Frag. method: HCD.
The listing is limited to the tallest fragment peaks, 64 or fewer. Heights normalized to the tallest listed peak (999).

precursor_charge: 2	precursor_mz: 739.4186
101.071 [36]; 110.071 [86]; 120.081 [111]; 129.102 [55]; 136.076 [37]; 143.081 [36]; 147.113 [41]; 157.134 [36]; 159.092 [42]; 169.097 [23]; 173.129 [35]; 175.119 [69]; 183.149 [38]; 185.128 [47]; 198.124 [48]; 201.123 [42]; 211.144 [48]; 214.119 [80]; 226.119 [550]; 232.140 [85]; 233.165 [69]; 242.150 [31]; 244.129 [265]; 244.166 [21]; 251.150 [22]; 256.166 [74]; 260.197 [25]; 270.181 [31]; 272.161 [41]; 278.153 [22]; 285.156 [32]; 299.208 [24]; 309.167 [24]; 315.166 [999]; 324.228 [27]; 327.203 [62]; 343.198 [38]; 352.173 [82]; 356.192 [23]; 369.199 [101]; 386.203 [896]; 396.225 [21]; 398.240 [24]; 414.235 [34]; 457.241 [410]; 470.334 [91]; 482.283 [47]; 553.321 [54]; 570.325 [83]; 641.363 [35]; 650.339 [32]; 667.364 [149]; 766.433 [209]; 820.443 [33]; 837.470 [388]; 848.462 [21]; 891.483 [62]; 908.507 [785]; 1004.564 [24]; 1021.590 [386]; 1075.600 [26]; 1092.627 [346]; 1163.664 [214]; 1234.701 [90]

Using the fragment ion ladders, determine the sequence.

For precursor m/z 739.4186 and charge 2+: neutral mass 1476.823 Da.

From the C-terminus, the y series, with water plus one proton (19.018) as its origin:
y1 175.119: +156.101 = R
y2 232.140: +57.021 = G
y3 369.199: +137.059 = H
y4 482.283: +113.084 = L/I
y5 553.321: +71.038 = A
y6 667.364: +114.043 = N
y7 766.433: +99.069 = V
y8 837.470: +71.037 = A
y9 908.507: +71.037 = A
y10 1021.590: +113.083 = L/I
y11 1092.627: +71.037 = A
y12 1163.664: +71.037 = A
y13 1234.701: +71.037 = A
Taking the last y ion from MH+ leaves 243.13 = perhaps D + K, or R + S (order unknown)

b ions in order from the N-terminus, measured from a proton (1.007):
b2 244.129: +243.122 = perhaps D + K, or R + S (order unknown)
b3 315.166: +71.037 = A
b4 386.203: +71.037 = A
b5 457.241: +71.038 = A
b6 570.325: +113.084 = L/I
b7 641.363: +71.038 = A

Combined: [gap 243.122]AAALAAVNALHGR. These steps give only the mass of each gap. L is written for L/I.

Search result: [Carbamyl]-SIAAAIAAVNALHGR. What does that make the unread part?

[Carbamyl]-SI accounts for the 243.122 gap (calc. 243.122).
Whole peptide: calculated 1476.816 Da, measured 1476.823.

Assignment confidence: 0.99
Identified fragments: 175.119 y1 | 232.140 y2 | 369.199 y3 | 482.283 y4 | 553.321 y5 | 667.364 y6 | 766.433 y7 | 837.470 y8 | 908.507 y9 | 1021.590 y10 | 1092.627 y11 | 1163.664 y12 | 1234.701 y13 | 244.129 b2 | 315.166 b3 | 386.203 b4 | 457.241 b5 | 570.325 b6 | 641.363 b7 | 352.173 y3-NH3 | 650.339 y6-NH3 | 820.443 y8-NH3 | 891.483 y9-NH3 | 1004.564 y10-NH3 | 1075.600 y11-NH3 | 226.119 b2-H2O | 143.081 AA internal | 157.134 IA-CO internal | 185.128 IA internal | 214.119 VN internal | 242.150 AAV internal | 251.150 LH internal | 256.166 IAA internal | 285.156 AVN internal | 327.203 IAAA internal | 356.192 AAVN internal | 398.240 VNAL internal | 110.071 imm(H)